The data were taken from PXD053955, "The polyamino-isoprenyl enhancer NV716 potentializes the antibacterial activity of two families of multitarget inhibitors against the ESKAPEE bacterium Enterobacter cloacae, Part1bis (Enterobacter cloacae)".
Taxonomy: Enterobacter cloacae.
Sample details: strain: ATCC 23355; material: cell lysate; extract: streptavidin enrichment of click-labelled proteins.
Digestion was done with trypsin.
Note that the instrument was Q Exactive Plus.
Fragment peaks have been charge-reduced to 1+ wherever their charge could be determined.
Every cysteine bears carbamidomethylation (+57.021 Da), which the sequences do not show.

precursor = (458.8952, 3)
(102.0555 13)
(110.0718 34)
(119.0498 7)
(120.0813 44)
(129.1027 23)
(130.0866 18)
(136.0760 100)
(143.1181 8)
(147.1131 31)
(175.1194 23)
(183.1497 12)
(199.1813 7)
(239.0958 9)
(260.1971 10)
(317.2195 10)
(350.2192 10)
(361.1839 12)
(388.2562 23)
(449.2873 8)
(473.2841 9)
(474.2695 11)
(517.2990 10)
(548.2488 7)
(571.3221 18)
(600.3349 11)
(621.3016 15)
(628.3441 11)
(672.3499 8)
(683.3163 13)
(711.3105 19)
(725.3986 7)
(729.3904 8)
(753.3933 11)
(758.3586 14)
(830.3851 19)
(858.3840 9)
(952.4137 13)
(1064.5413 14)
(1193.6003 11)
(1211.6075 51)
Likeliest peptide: YFRDEFEAGIK - 99%
Chemical formula: C64H91N15O19; Calculated mass: 1373.6616 Da; Precursor mass error: +1.6 ppm; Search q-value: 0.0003; Order taken from the database: R3-E5
Ions assigned:
102.0555  imm. E
120.0813  imm. F
129.1027  y1-H2O
130.0866  y1-NH3
136.0760  imm. Y
147.1131  y1
260.1971  y2
317.2195  y3
388.2562  y4
517.2990  y5
548.2488  internal FRDE
683.3163  a5
711.3105  b5
830.3851  a6
858.3840  b6
1064.5413  y9
1193.6003  y10-H2O
1211.6075  y10